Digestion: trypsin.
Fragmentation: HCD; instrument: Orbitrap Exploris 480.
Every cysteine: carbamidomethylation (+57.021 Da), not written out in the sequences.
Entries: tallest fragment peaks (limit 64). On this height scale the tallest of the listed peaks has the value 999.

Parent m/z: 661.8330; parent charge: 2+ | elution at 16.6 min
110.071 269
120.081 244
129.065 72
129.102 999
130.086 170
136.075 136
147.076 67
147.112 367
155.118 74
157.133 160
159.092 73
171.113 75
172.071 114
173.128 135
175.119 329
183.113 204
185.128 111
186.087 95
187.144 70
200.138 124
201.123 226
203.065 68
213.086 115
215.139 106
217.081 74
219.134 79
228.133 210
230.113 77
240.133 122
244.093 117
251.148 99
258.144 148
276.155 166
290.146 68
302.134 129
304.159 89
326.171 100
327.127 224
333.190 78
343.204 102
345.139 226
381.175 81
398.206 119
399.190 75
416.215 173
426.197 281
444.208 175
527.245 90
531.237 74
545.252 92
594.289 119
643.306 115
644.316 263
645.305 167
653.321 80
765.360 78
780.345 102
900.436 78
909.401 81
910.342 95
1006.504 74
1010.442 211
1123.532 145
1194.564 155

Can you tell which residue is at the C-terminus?
The residue is lysine (K).

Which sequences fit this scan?
1. KALTEADGNFEK (confidence 0.99)

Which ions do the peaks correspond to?
y1 = 147.112 | y2 = 276.155 | y5 = 594.289 | y7 = 780.345 | y8 = 909.401 | y9 = 1010.442 | y10 = 1123.532 | y11 = 1194.564 | b2 = 200.138 | b9 = 900.436 | y1-H2O = 129.102 | y1-NH3 = 130.086 | y2-H2O = 258.144 | b2-NH3 = 183.113 | prec-NH3^2+ = 653.321 | int(ADG) = 244.093 | int(TEA) = 302.134 | imm(F) = 120.081

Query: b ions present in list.
b2 and b9.

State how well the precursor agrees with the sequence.
theoretical_mz=661.8330; error=0.0 ppm.

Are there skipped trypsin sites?
No cut occurred after K1, so the count is 1.

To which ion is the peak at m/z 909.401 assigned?
Peak m/z 909.401 -> y8: the last 8 residues (EADGNFEK), charge 1+.